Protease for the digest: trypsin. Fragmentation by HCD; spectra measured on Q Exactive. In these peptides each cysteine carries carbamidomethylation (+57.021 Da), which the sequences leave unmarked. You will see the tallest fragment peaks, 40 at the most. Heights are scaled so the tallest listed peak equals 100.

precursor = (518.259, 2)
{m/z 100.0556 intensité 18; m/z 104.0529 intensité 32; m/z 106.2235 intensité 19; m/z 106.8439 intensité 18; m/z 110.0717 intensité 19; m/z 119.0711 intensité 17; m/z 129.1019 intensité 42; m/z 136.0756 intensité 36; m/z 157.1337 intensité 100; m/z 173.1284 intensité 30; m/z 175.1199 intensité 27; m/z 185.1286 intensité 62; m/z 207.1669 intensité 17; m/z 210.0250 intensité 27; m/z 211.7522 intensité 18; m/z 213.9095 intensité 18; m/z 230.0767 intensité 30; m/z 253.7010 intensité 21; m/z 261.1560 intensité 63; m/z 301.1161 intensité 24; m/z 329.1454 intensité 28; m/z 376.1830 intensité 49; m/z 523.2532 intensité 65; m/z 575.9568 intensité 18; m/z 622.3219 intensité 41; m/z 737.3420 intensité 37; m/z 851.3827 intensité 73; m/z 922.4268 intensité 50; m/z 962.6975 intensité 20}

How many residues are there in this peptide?
It has 9 residues.

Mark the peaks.
y2 (261.1560) | y3 (376.1830) | y4 (523.2532) | y5 (622.3219) | y6 (737.3420) | y7 (851.3827) | y8 (922.4268) | b2 (185.1286) | y1-H2O (129.1019) | a2 (157.1337) | internal ND (230.0767) | internal AND (301.1161) | internal NDV (329.1454)

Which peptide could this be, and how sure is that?
LANDVFDNK - 99%

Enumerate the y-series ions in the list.
y2, y3, y4, y5, y6, y7 and y8.

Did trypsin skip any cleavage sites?
There are none.